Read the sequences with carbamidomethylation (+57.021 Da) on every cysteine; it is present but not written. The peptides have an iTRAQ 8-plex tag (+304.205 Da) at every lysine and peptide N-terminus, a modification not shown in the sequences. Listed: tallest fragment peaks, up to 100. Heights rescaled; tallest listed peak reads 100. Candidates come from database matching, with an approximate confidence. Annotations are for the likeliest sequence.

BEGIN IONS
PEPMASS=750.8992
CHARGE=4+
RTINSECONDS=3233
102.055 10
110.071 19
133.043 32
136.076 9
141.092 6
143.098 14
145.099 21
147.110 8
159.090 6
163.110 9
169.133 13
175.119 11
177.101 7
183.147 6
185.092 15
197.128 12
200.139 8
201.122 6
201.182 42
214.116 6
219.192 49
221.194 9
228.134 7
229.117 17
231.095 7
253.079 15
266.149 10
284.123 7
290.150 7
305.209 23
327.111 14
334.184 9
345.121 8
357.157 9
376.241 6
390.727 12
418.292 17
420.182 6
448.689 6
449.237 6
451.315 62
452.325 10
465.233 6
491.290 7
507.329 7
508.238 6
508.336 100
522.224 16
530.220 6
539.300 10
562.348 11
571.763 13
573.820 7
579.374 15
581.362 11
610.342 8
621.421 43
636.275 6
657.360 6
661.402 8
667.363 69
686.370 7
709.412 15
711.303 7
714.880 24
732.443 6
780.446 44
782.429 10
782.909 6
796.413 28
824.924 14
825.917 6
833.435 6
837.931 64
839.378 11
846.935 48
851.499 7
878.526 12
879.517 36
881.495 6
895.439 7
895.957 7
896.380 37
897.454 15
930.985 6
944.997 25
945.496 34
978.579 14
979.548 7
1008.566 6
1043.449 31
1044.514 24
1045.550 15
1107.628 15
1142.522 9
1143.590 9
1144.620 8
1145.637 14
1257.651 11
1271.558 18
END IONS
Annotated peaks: 451.315 [y1 +K], 508.336 [y2 +G], 621.421 [y3 +L], 851.499 [y5 +TE], 491.290 [b1 +W], 661.402 [b3 +GI], 1008.566 [b6 +LFS], 1145.637 [b7 +H], 657.360 [b9++ +PA], 714.880 [b10++ +D], 796.413 [b11++ +Y], 846.935 [b12++ +T], 944.997 [b14++ +PV], 732.443 [y4-H2O], 837.931 [b12-H2O++], 284.123 [int(PAD)], 357.157 [int(PVC)], 102.055 [imm(E)], 110.071 [imm(H)], 133.043 [imm(C(cam))], 136.076 [imm(Y)], 159.090 [imm(W)], 945.496 [b14++ isotope]
Likeliest peptide: WGILFSHPADYTPVCTTELGK
Confidence in the match: 0.99
Modifications: only the fixed ones
Chemical formula: C124[13C]14H210N32[15N]2O38S
Calculated mass: 2999.5676 Da
Error: +0.0 ppm
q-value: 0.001
Protein match: 1-Cys peroxiredoxin (C7M84_018764, A0A423SGR7)
Position in protein: 30-50
Observed mass: 2999.568 Da
Order not fixed by the main ion series: G2-I3, L4-S6, P8-A9, P13-V14, C15-T16, T17-E18

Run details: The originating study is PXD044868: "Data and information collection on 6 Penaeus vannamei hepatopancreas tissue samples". Sample from Penaeus vannamei. Conditions of this sample: material: hepatopancreas; treatment: white spot syndrome virus infection; time: 12 h post infection. Digestion protease: trypsin. What were the spectra measured on? Q Exactive HF.